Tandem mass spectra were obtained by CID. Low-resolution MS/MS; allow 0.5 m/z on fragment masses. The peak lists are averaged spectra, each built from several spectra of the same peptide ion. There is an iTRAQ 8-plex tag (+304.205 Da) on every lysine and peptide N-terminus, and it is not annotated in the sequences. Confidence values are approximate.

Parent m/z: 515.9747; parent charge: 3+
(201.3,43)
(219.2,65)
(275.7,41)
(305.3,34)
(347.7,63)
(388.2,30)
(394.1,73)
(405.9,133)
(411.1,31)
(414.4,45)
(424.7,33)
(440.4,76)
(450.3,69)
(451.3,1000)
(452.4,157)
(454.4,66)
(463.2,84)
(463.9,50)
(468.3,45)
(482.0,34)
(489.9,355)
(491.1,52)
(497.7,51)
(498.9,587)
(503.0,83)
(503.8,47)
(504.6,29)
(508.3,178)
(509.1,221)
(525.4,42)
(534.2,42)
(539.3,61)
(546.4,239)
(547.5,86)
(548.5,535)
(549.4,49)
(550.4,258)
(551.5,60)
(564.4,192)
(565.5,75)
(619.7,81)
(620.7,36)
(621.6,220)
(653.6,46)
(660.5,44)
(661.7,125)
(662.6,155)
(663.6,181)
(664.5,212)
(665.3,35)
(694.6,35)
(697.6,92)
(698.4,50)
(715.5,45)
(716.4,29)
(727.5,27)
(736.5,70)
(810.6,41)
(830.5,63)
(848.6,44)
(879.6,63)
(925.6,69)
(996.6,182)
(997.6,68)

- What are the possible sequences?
  #1 YTGAIDAVK (confidence 0.99)

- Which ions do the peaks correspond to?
  451.3	y1
550.4	y2
275.7	y2++
621.6	y3
736.5	y4
468.3	b1
810.6	b5
405.9	b5++
925.6	b6
463.2	b6++
996.6	b7
498.9	b7++
548.5	b8++
440.4	a1
452.4	y1 isotope
551.5	y2 isotope
997.6	b7 isotope

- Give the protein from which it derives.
  Mitochondrial carnitine/acylcarnitine carrier-like protein (BOU, Q93XM7), residues 46 to 54.

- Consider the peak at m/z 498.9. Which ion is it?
  The ion at m/z 498.9 is b7++, corresponding to the first 7 residues (YTGAIDA), charge 2+.